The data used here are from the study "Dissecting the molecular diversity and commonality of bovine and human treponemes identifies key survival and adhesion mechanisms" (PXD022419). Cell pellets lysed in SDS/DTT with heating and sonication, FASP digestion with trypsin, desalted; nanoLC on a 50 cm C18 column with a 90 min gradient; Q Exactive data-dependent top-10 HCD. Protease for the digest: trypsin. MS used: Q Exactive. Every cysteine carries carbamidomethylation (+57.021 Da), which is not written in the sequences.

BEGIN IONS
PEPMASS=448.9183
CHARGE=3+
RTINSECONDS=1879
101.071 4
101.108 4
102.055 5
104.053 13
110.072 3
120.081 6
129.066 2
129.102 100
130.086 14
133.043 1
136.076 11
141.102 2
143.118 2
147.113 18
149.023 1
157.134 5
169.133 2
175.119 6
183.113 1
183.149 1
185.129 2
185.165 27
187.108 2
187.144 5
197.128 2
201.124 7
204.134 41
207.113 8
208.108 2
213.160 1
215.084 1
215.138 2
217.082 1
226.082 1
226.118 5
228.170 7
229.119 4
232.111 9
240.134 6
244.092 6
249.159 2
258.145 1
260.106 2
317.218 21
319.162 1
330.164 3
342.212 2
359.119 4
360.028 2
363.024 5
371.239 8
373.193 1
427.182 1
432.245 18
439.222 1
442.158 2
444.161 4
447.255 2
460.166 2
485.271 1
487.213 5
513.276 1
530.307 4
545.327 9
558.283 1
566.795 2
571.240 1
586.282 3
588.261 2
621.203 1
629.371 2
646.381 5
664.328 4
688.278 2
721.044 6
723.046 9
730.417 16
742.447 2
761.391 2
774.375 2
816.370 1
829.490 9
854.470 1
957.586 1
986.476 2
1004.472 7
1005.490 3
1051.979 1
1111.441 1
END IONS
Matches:
* IVKNEDTLDLGK (99%)
PTMs: none; Molecular formula: C58H101N15O21; Theoretical neutral mass: 1343.7296 Da; Precursor error: +2.5 ppm; Intensity explained: 54%; Backbone bonds with an ion: 7 of 11; Measured neutral mass: 1343.733 Da; Order not fixed by the main ion series: I1-V2, K3-D6
Peak assignments:
mz,ion
147.113,y1
204.134,y2
317.218,y3
432.245,y4
545.327,y5
646.381,y6
566.795,y10 2+
213.160,b2
129.102,y1-H2O
130.086,y1-NH3
187.108,y2-NH3
986.476,y9-H2O
558.283,y10-NH3 2+
185.165,a2
330.164,int. DTL
342.212,int. VKN
359.119,int. NED
460.166,int. NEDT
487.213,int. KNED
101.108,imm(K)
102.055,imm(E)